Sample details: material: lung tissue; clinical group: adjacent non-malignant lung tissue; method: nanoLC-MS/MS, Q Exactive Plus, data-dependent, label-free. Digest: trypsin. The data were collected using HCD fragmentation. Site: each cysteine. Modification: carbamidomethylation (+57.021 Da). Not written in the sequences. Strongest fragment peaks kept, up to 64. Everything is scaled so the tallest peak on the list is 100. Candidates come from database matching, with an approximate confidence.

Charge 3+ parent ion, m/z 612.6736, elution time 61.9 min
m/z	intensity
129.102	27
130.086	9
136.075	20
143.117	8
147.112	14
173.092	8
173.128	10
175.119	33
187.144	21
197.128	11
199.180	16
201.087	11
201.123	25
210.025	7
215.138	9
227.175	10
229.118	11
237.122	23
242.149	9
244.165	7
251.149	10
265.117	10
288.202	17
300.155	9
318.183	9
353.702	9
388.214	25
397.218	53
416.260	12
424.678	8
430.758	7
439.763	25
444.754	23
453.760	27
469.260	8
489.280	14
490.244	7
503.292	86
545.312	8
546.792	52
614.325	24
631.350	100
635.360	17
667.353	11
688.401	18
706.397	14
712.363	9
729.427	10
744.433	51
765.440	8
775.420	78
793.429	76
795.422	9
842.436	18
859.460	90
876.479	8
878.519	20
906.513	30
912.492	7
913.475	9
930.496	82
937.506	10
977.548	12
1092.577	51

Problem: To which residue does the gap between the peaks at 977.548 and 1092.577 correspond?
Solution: They sit 115.029 apart, and that matches aspartate (D) (residue mass 115.027).

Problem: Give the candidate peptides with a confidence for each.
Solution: LHRLN[Deamidated]ASIADLQSQLR
Posterior probability: 99%
Runners-up: nothing close

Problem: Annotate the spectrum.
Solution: internal SI-CO = 173.128, y1 = 175.119, internal SI = 201.123, internal LN[Deamidated] = 229.118, internal LQ = 242.149, b2 = 251.149, y2 = 288.202, internal LN[Deamidated]A = 300.155, b5^2 = 318.183, b6^2 = 353.702, b7-H2O^2 = 388.214, b7^2 = 397.218, y3 = 416.260, b8-H2O^2 = 444.754, b8^2 = 453.760, b9^2 = 489.280, y4 = 503.292, b10^2 = 546.792, y5-NH3 = 614.325, y5 = 631.350, b5 = 635.360, b6 = 706.397, y6 = 744.433, b7-H2O = 775.420, b7 = 793.429, y7-NH3 = 842.436, y7 = 859.460, a8 = 878.519, b8 = 906.513, y8-H2O = 912.492, y8-NH3 = 913.475, y8 = 930.496, b9 = 977.548, b10 = 1092.577

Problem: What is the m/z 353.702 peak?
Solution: m/z 353.702 is b6^2: the first 6 residues (LHRLNA), charge 2+.

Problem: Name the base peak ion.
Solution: Ion y5 is the peak at m/z 631.350: the last 5 residues (QSQLR), charge 1+.